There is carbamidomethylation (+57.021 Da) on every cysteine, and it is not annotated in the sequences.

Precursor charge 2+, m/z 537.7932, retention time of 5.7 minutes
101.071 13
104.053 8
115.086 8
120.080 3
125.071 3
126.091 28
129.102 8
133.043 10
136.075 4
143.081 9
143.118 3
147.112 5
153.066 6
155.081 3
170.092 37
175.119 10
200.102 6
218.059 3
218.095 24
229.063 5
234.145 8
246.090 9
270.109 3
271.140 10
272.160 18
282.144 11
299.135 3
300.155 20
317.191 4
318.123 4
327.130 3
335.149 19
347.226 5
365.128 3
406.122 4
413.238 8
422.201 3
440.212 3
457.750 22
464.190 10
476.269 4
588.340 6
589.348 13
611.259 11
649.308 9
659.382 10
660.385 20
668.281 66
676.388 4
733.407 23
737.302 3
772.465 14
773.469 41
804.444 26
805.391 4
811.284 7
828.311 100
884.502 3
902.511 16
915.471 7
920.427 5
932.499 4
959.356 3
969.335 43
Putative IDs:
1. AAQAGSLEISK: 99%
PTMs: none
Calculated mass: 1073.5717 Da
Share of listed intensity explained: 21%
Backbone bonds with an ion: 9 of 10
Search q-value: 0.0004
Observed mass: 1073.572 Da
Residues whose order the peaks leave open: none
Labelled peaks: 101.07 [Q immonium], 115.09 [a2], 125.07 [b2-H2O], 129.10 [y1-H2O], 143.08 [b2], 147.11 [y1], 234.15 [y2], 271.14 [b3], 347.23 [y3], 457.75 [y9-H2O²⁺], 476.27 [y4], 589.35 [y5], 676.39 [y6], 733.41 [y7], 804.44 [y8], 915.47 [y9-NH3], 932.50 [y9]
Probably mixed in: GPDGVCLSGGR (2+), giving 155.08 [b2], 175.12 [y1], 270.11 [b3], 327.13 [b4], 649.31 [y6], 805.39 [y8], 920.43 [y9]

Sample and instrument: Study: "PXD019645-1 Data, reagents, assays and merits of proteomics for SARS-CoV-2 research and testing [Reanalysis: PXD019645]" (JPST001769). The digesting enzyme was trypsin. Note that the instrument was Orbitrap Fusion Lumos.